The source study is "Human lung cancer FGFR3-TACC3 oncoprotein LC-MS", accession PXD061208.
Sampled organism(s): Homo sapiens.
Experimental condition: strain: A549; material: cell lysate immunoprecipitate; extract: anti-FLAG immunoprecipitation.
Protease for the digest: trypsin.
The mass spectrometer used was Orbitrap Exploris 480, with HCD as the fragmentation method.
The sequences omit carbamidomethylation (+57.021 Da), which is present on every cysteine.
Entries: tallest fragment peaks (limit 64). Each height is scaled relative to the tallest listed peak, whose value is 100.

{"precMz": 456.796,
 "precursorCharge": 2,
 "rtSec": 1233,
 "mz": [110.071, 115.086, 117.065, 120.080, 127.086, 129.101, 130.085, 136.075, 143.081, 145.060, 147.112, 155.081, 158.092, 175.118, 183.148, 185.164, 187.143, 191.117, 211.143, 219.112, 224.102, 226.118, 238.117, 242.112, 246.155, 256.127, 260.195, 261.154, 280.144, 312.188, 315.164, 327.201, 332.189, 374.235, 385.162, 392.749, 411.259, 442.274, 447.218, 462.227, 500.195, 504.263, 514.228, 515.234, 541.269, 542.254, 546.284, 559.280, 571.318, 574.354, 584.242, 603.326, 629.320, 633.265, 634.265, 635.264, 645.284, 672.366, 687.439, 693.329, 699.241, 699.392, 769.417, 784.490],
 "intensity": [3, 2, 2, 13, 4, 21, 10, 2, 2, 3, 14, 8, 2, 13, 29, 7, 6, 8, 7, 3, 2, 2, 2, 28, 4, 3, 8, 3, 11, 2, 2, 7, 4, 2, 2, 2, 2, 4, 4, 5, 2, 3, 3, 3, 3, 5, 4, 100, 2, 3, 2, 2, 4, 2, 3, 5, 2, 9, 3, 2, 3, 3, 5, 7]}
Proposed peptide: KPLTVLNK
Certainty: 90%
Lower-ranked matches: nothing close
Theoretical neutral mass: 911.5804 Da
Explained intensity: 15%
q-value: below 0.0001
Source protein: Serine/threonine-protein kinase PLK1 (PLK1, P53350)
Position in protein: 338-345
Taxon: Homo sapiens
Observed mass: 911.577 Da
Identified fragments: 129.101: y(1)-H2O; 130.085: y(1)-NH3; 147.112: y(1); 261.154: y(2); 374.235: y(3); 392.749: y(7) 2+; 574.354: y(5); 687.439: y(6); 784.490: y(7)
Probable second peptide in the scan: SGPLPSAER [z=2] - 145.060: b(2); 175.118: y(1); 242.112: b(3); 462.227: y(4); 559.280: y(5); 672.366: y(6); 769.417: y(7)